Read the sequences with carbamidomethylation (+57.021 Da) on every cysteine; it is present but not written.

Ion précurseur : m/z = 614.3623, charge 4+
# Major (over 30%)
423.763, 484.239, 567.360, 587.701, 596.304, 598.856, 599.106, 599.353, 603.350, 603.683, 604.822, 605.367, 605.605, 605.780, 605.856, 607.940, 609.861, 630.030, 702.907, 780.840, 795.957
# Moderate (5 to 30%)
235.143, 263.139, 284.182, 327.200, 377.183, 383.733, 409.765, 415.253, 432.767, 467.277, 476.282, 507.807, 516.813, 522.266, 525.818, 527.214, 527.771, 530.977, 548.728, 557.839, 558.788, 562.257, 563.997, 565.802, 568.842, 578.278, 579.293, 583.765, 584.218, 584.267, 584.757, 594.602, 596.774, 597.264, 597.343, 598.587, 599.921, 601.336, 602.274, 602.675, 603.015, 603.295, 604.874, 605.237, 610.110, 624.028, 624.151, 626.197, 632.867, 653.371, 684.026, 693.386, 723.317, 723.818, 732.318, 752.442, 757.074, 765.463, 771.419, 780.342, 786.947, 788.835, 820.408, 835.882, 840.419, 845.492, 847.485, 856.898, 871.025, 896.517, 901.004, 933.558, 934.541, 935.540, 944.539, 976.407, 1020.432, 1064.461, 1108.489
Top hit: LRVPTPTVSVVDLVVQVEKKTF, probability 90%
Molecular formula: C113H192N28O32; Mass error: -2.3 ppm; Matched intensity: 28%; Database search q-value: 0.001; Source protein: Glyceraldehyde-3-phosphate dehydrogenase A, chloroplastic (GAPA, P50362); Location: 270-291; Observed mass: 2453.420 Da; Termini: one end was not made by the enzyme
Peak labels:
284.182 → b5++
327.200 → int. VVQ
423.763 → b8-H2O++
432.767 → b8++
467.277 → b9-H2O++
476.282 → b9++
516.813 → b10-H2O++
525.818 → b10++
530.977 → y14+++
563.997 → y15+++
567.360 → b5
609.861 → parent-H2O++++
610.110 → parent-NH3++++
630.030 → y17+++
632.867 → b12++
653.371 → y11++
702.907 → y12++
752.442 → y13++
765.463 → b7
786.947 → y14-H2O++
795.957 → y14++
845.492 → y15++
933.558 → b9-H2O
934.541 → b9-NH3
935.540 → y17-H2O++
944.539 → y17++

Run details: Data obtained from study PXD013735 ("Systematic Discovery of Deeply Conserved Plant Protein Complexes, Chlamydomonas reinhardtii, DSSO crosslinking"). Sample origin: Chlamydomonas reinhardtii. Proteolytic enzyme: chymotrypsin. Instrument: Orbitrap Fusion Lumos (fragmentation by CID).